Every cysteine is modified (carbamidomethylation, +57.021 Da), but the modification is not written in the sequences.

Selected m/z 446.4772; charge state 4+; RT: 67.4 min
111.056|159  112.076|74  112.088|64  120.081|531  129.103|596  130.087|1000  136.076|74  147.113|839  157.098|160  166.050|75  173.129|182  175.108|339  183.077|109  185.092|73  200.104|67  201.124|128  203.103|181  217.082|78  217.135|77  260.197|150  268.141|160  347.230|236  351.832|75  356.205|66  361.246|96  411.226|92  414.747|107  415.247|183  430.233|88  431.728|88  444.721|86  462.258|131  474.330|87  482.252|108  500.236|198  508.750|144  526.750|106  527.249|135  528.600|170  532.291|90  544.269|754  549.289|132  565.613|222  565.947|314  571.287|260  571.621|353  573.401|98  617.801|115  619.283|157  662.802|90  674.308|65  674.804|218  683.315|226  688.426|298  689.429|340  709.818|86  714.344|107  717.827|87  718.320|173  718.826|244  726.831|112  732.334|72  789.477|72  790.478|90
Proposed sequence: AQRPFERSDFSDSIK [99%]
PTMs: none
Formula: C77H119N23O26
Share of listed intensity explained: 50%
Cleavages seen: 9 of 14
Protein match: Transport and Golgi organization protein 1 homolog (MIA3, Q5JRA6)
Protein positions: 821-835
Organism: Homo sapiens
Measured neutral mass: 1781.880 Da
Identified fragments: {"y1": 147.11, "y2": 260.20, "y3": 347.23, "y4": 462.26, "y5": 549.29, "y12^2": 714.34, "y13^3": 528.60, "y14^3": 571.29, "b2": 200.10, "b3": 356.21, "b9^2": 544.27, "b10^2": 617.80, "y1-H2O": 129.10, "y1-NH3": 130.09, "b2-NH3": 183.08, "int. SI-CO": 173.13, "int. SI": 201.12, "int. PFERSD": 732.33, "R-NH3 immonium": 112.09, "F immonium": 120.08, "y14^3+i": 571.62}

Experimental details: The biological material was derived from Homo sapiens. Recorded for this sample: method: Q Exactive, LC-MS/MS. The digestion used trypsin. The spectra were recorded with HCD fragmentation.